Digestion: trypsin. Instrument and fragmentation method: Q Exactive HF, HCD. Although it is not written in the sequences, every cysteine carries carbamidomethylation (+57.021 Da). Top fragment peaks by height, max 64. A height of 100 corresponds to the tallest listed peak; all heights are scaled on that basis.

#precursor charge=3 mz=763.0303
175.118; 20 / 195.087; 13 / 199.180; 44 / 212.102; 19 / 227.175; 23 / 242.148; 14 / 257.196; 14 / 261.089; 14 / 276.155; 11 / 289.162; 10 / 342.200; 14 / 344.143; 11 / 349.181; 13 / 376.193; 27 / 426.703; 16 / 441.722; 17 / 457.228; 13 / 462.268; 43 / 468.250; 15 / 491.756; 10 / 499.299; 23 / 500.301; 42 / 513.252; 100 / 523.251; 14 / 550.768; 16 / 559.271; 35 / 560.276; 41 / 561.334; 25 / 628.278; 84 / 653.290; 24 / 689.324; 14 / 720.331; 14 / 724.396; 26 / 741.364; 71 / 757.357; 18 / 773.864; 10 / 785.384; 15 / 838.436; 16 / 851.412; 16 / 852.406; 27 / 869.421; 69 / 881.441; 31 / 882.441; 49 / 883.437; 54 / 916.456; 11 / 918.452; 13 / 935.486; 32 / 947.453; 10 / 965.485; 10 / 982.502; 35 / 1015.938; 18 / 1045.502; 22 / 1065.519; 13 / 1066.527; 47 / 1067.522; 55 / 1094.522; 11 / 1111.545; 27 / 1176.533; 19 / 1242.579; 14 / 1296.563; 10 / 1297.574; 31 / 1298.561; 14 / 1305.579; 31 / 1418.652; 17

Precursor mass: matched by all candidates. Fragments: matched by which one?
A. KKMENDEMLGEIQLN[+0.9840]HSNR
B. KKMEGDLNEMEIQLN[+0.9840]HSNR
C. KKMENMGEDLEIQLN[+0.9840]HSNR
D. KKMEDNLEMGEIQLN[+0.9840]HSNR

The answer is B, KKMEGDLNEMEIQLN[+0.9840]HSNR. Matching b and y ions: 17 for A, 22 for B, 17 for C and 17 for D.

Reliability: near certain
Assignments: 175.118 is y1, 242.148 is IQ internal, 257.196 is b2, 261.089 is ME internal, 289.162 is y2, 376.193 is y3, 426.703 is y7-NH3²⁺, 491.756 is y8²⁺, 513.252 is y4, 523.251 is b9²⁺, 628.278 is y5, 653.290 is b11²⁺, 689.324 is b6, 720.331 is y18³⁺, 741.364 is y6, 757.357 is parent-NH3³⁺, 773.864 is b13²⁺, 785.384 is b7-NH3, 851.412 is y7-H2O, 869.421 is y7, 916.456 is b8, 947.453 is b16-H2O²⁺, 965.485 is y8-NH3, 982.502 is y8, 1015.938 is y17²⁺, 1045.502 is b9, 1094.522 is y9-NH3, 1111.545 is y9, 1176.533 is b10, 1242.579 is y10, 1305.579 is b11, 1418.652 is b12